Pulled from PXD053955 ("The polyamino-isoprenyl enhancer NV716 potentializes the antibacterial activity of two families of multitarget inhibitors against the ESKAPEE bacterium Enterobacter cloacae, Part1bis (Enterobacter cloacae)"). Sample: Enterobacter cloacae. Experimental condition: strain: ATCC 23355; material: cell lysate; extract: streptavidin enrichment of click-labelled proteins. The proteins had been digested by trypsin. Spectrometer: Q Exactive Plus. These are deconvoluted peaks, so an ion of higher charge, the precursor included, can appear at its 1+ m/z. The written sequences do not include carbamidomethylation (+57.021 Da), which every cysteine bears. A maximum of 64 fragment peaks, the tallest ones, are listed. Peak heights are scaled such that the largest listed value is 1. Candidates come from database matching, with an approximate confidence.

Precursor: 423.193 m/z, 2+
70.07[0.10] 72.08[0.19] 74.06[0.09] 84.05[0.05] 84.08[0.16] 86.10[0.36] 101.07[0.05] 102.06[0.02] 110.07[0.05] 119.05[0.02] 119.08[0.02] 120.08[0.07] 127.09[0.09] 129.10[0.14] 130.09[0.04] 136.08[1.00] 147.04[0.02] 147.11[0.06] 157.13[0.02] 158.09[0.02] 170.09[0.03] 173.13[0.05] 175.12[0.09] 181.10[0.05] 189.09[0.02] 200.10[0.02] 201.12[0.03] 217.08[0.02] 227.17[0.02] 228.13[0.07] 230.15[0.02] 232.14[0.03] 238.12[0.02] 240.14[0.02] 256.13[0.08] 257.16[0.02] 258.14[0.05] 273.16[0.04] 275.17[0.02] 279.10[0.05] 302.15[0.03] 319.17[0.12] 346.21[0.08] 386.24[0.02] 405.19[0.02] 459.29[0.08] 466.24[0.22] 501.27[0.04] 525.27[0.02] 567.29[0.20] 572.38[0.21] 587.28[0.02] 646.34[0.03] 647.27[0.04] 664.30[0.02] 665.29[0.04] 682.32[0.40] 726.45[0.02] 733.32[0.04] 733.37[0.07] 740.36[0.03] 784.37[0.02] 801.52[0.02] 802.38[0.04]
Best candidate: YDTFSGR
Confidence in the match: 99%
Theoretical neutral mass: 844.3715 Da | Matched intensity: 47% | Bond coverage: 6 of 6 | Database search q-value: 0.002 | Source protein: Uridine phosphorylase (udp, A0A0P8J701) | Residues: 169-175 | Measured neutral mass: 844.371 Da | Residues whose order the peaks leave open: none
Annotation:
136.08,Imm-Y
682.32,y6+
466.24,y4+
567.29,y5+
319.17,y3+
74.06,Imm-T
175.12,y1+
120.08,Imm-F
279.10,b2+
665.29,y6-NH3+
302.15,y3-NH3+
232.14,y2+
189.09,int DT-CO
217.08,int DT
158.09,y1-NH3+
664.30,y6-H2O+